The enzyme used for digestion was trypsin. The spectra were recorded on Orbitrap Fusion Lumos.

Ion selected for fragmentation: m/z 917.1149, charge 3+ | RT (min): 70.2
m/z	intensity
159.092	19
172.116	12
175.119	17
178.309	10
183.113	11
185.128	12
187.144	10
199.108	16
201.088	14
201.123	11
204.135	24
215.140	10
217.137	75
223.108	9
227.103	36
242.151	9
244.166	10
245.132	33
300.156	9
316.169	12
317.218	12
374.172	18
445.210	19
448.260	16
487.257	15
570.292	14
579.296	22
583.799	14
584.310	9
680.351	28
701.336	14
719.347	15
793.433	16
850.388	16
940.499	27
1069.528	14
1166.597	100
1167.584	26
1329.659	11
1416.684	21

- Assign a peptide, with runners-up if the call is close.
  MIAEVDTTNSGTISYPEFLTMMLGK
Probability: 0.99

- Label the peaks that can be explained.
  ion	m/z
internal IS-H2O	183.113
internal IA	185.128
internal TI-CO	187.144
internal PE-CO	199.108
internal AE	201.088
internal IS	201.123
y2	204.135
internal TI	215.140
a2	217.137
internal PE	227.103
b2	245.132
internal AEV	300.156
b3	316.169
y3	317.218
internal PEF	374.172
b4	445.210
y4	448.260
internal PEFL	487.257
y5	579.296
y10(2+)	583.799
y6	680.351
internal PEFLTM	719.347
y7	793.433
y8	940.499
y9	1069.528
y10	1166.597
y11	1329.659
y12	1416.684